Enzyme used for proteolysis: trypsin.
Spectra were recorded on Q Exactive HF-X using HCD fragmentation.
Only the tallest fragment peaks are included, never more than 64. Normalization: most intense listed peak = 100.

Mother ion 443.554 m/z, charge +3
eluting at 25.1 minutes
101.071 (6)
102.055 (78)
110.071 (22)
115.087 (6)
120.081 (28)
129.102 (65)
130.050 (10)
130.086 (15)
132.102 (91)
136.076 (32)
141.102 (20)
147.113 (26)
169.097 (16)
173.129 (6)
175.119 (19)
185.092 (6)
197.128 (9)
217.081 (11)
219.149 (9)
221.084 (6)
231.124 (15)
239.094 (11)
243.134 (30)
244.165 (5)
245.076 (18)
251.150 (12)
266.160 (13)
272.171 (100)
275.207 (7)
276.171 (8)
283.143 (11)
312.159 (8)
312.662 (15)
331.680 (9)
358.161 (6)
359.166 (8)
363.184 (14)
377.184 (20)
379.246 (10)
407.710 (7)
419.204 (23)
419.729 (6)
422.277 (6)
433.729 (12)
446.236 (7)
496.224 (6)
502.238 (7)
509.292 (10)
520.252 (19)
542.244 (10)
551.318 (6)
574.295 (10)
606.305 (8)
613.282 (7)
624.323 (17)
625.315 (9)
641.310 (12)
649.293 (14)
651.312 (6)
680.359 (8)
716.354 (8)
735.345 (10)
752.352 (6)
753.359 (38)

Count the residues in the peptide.
It has 10 residues.

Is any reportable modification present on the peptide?
None.

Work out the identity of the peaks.
imm. E (102.055), imm. F (120.081), y(1)-H2O (129.102), y(1)-NH3 (130.086), y(1) (147.113), y(2) (275.207), y(5)-H2O 2+ (331.680), b(3) (419.204), y(3) (422.277), b(4)-H2O (502.238), b(4) (520.252), y(4) (551.318), b(5) (649.293), y(5) (680.359)

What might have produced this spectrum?
* RFDTEEEFKK (prob. 99%)